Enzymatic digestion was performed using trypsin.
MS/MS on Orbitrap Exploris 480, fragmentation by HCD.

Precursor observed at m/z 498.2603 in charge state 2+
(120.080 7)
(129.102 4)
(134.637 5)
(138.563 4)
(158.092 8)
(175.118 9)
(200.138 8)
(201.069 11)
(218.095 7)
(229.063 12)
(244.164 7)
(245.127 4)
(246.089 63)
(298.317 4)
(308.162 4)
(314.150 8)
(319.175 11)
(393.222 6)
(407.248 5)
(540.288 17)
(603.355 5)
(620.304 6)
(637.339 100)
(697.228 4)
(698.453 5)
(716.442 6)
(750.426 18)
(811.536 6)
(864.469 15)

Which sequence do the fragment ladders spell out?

Precursor (2+) at m/z 498.2603: neutral mass 994.506 Da.

y fragments, read from the C-terminus, starting with one water and one proton (19.018):
y1 175.118: +156.100 = R
y3 393.222: +218.104 = a gap (could be A + F, in either order)
y4 540.288: +147.066 = F
y5 637.339: +97.051 = P
y6 750.426: +113.087 = L/I
y7 864.469: +114.043 = N
Remainder from the last y ion to MH+: 131.04 = M

Sequence with mass gaps: MNLPF<gap 218.104>R. Mass does not tell L from I, so L stands for either.

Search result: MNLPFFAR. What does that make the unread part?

- FA: calculated 218.106, observed 218.104
Total: 994.506 Da calculated, 994.506 Da from the precursor.

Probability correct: 99%
Peak identities:
  175.118 y1
  393.222 y3
  540.288 y4
  637.339 y5
  319.175 y5++
  750.426 y6
  864.469 y7
  246.089 b2
  158.092 y1-NH3
  229.063 b2-NH3
  218.095 a2
  245.127 internal-PF
  120.080 immonium F